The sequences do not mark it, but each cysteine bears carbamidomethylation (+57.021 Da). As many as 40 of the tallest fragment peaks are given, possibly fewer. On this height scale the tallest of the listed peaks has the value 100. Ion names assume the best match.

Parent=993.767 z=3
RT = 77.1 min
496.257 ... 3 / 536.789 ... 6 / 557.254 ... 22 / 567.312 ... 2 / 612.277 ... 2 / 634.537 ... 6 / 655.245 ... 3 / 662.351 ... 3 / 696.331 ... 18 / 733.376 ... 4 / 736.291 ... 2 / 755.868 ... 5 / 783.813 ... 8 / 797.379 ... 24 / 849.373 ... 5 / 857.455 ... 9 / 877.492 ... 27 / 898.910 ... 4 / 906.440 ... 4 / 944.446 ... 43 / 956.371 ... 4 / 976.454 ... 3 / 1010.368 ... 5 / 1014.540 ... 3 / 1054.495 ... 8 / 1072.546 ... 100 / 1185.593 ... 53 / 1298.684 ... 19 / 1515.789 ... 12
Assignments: 496.257 = y4 | 557.254 = b5-H3PO4 | 655.245 = b5 | 696.331 = y6 | 797.379 = y7 | 944.446 = y8 | 1054.495 = y9-H2O | 1185.593 = y10 | 1298.684 = y11
First choice: KS[+79.9663]PMMPENAENEGDALLQFTAEFSSR
P(correct): 90%
Not ruled out: none
Mods: phosphorylation on S2
Bond coverage: 7 of 25
Protein match: FAS-associated factor 1 (FAF1, Q9UNN5)
Organism: Homo sapiens
Residues the ladder does not order: K1-M5, P6-A15, L17-Q18, A21-E22, F23-R26

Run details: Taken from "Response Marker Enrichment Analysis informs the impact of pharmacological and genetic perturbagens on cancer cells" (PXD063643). The sample was taken from Homo sapiens. Sample details: strain: HL-60; material: acute myeloid leukaemia cell line cells; health: acute myeloid leukaemia; extract: phosphopeptide enrichment (TiO2). The peptides come from proteins digested with trypsin. For these measurements the instrument was Q Exactive.